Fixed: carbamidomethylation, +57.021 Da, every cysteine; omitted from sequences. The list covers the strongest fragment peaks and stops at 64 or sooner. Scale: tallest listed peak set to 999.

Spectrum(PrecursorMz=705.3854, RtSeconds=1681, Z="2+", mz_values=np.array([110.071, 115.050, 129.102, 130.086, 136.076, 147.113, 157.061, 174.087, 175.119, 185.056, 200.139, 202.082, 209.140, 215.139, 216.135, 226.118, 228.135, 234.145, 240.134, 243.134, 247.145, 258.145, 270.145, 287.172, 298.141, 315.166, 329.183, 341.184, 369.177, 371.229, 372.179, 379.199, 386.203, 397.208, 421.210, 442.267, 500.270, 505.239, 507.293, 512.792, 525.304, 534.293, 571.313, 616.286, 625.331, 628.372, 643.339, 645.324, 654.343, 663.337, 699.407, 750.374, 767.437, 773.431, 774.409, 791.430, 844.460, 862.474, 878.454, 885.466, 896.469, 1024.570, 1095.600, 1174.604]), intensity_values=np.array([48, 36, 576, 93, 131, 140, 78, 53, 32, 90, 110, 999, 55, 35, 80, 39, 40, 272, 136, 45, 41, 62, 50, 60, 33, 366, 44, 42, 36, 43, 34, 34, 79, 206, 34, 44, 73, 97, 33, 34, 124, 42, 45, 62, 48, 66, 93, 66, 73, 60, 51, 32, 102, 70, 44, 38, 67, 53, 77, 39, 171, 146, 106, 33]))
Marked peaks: b2 202.082, y1-18 129.102, b3 315.166, y2 234.145, y3 397.208, y7 896.469, y8 1024.570, y1 147.113, internal KE-18 240.134, Imm-Y 136.076, y4 525.304, internal AK 200.139, y9 1095.600, y6 767.437, y1-17 130.086, b6 643.339, b2-17 185.056, y2-18 216.135, b4 386.203, y7-18 878.454, internal KELE 500.270, y5 654.343, internal KE 258.145, a3 287.172, a2 174.087, b6-18 625.331, internal EL 243.134, internal LAKE 442.267, internal AKE 329.183, internal KEL 371.229, internal LEKY 534.293, internal NL 228.135, b8 885.466, b4-17 369.177, internal EL-28 215.139, y8^2 512.792, y3-18 379.199, internal EKY 421.210, internal ELE 372.179, y4-18 507.293, b3-17 298.141
Assignment: SNLAKELEKYSK (99%)
Chemical formula: C62H104N16O21; Error: +0.0 ppm; Explained intensity: 81%; Bonds covered: 10 of 11

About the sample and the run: Conditions of this sample: run type: standard. Frag. method: HCD. No biological sample was used; the peptides were synthesised.